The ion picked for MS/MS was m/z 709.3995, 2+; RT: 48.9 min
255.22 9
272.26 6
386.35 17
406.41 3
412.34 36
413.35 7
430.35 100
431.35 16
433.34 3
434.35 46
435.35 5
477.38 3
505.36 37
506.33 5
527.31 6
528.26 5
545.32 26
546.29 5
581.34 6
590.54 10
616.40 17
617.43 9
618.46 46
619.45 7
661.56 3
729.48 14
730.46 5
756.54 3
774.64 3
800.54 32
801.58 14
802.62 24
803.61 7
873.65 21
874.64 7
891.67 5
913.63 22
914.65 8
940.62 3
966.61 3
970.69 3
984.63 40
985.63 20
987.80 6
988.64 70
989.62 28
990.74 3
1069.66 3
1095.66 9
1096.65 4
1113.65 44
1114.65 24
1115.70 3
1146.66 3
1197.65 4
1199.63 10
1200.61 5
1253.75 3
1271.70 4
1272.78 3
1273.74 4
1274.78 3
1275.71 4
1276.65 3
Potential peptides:
1. [iTRAQ8plex]-EALALAN[Deamidated]GTPR | very high, 99%
PTMs: an iTRAQ 8-plex tag on the N-terminus and deamidation on N7 | Elemental formula: C54[13C]7H104N17[15N]O20 | Precursor error: -2.5 ppm | Intensity explained: 79% | Protein: Aldehyde dehydrogenase family 16 member A1 (Aldh16a1, Q3T1L0) | Position in protein: 414-424 | Precursor neutral mass: 1416.784 Da | Residues whose order the peaks leave open: G8-T9, P10-R11
Peak labels:
y2-NH3	255.22
y2	272.26
a1	406.41
y4-H2O	412.34
y4	430.35
y4 13C	431.35
b1	434.35
b1 13C	435.35
a2	477.38
b2	505.36
b2 13C	506.33
y5-H2O	527.31
y5	545.32
y5 13C	546.29
a3	590.54
y6	616.40
y6 13C	617.43
b3	618.46
b3 13C	619.45
a4	661.56
y7	729.48
y7 13C	730.46
a5	774.64
y8	800.54
y8 13C	801.58
b5	802.62
b5 13C	803.61
b6	873.65
b6 13C	874.64
y9	913.63
y9 13C	914.65
y10-H2O	966.61
b7-H2O	970.69
y10	984.63
y10 13C	985.63
b7	988.64
b7 13C	989.62
b9	1146.66

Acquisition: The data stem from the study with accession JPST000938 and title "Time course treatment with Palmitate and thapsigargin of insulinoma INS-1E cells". Sampled organism(s): Rattus rattus. The sample: material: INS-1E insulinoma cells; strain: INS-1E. Peptides were produced with trypsin as the protease. Instrument: LTQ Orbitrap Velos (fragmentation by CID). Expect fragment mass errors of up to 0.5 m/z.